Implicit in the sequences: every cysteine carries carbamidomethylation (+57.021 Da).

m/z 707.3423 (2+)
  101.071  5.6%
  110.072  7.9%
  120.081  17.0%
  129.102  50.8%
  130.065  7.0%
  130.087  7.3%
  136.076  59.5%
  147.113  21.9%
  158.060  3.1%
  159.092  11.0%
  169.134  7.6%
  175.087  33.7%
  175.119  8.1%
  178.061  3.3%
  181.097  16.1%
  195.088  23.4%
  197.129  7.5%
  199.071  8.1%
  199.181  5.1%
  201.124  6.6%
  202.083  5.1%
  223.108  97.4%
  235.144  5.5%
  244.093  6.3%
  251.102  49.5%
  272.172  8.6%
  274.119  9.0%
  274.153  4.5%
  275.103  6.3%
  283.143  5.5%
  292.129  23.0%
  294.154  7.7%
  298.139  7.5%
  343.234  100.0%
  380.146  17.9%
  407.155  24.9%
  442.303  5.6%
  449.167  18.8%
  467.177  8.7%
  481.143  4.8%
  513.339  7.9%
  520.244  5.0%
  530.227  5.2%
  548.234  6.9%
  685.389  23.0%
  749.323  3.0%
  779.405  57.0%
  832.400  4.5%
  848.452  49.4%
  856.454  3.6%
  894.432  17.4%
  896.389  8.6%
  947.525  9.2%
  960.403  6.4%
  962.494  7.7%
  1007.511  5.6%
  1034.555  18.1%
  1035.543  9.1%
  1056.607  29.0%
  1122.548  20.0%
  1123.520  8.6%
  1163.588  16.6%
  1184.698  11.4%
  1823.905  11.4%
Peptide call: SYESVYGDAVPVK 0.99
Modified residues: none
Chemical formula: C64H96N14O22
Calculated monoisotopic mass: 1412.6824 Da
Mass error: -8.7 ppm
Explained intensity: 57%
Bond coverage: 9 of 12
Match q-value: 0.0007
Organism: Arabidopsis thaliana
Order not fixed by the main ion series: S1-Y2, G7-D8, P11-V12
Assigned peaks: {"129.10": "y1-H2O", "130.09": "y1-NH3", "136.08": "imm. Y", "147.11": "y1", "169.13": "internal VP-CO", "197.13": "internal VP", "223.11": "a2", "244.09": "internal GDA", "251.10": "b2", "343.23": "y3", "380.15": "b3", "407.16": "internal YGDA", "442.30": "y4", "449.17": "b4-H2O", "467.18": "b4", "513.34": "y5", "548.23": "b5-H2O", "685.39": "y7", "848.45": "y8", "947.53": "y9", "1034.56": "y10", "1163.59": "y11"}

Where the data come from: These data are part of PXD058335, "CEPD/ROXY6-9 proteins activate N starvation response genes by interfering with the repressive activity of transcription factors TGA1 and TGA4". organism=Arabidopsis thaliana. Sample conditions: strain: Col-0; material: root; treatment: biotin 150 µM, 1 h; extract: streptavidin pull-down of biotinylated proteins. The sample was digested using trypsin. Instrument = Q Exactive HF. Peaks come from MaxQuant's processed lists, in which most multiply charged fragments are given as 1+.